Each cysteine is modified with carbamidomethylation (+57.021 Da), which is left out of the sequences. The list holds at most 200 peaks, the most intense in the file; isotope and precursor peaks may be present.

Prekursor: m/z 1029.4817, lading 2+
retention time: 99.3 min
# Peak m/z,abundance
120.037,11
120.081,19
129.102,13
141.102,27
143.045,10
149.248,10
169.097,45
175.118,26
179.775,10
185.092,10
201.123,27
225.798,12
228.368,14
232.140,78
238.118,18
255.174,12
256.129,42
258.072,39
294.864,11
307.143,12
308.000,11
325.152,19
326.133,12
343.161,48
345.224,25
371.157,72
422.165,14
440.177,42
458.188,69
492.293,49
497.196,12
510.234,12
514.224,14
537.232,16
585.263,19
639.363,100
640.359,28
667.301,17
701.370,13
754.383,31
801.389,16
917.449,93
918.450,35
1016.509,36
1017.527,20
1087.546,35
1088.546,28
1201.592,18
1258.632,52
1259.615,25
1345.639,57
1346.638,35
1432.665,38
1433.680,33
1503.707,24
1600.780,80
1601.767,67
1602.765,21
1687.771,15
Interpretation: [Formyl]-NDLSPASSGNAVYDFFIGR
Confidence in the match: strong
Chemical formula: C91H132N24O31
Calculated mass: 2056.9490 Da
Error: -0.1 ppm
Cleavages seen: 18 of 18
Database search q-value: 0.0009
Protein's organism: Homo sapiens
Measured neutral mass: 2056.949 Da
Order taken from the database: none
Ions assigned:
y1	175.118
y2	232.140
y3	345.224
y4	492.293
y5	639.363
y6	754.383
y7	917.449
y8	1016.509
y9	1087.546
y10	1201.592
y11	1258.632
y12	1345.639
y13	1432.665
y14	1503.707
y15	1600.780
y16	1687.771
b1	143.045
b2	258.072
b3	371.157
b4	458.188
b4-H2O	440.177
b5-H2O	537.232
a3	343.161
int(PA-CO)	141.102
int(PA)	169.097
int(SP)	185.092
int(LS)	201.123
int(SPA-H2O)	238.118
int(SPA)	256.129
int(PASSGN)	514.224
Imm-F	120.081
y7 isotope	918.450
y9 isotope	1088.546
y12 isotope	1346.638
y13 isotope	1433.680

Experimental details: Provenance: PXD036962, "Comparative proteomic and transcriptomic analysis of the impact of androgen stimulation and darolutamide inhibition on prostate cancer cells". The origin of the sample is Homo sapiens. Conditions of this sample: strain: VCaP; material: prostate cancer cell line. The digestion used trypsin. The measurements used Q Exactive Plus as the mass spectrometer and HCD for fragmentation.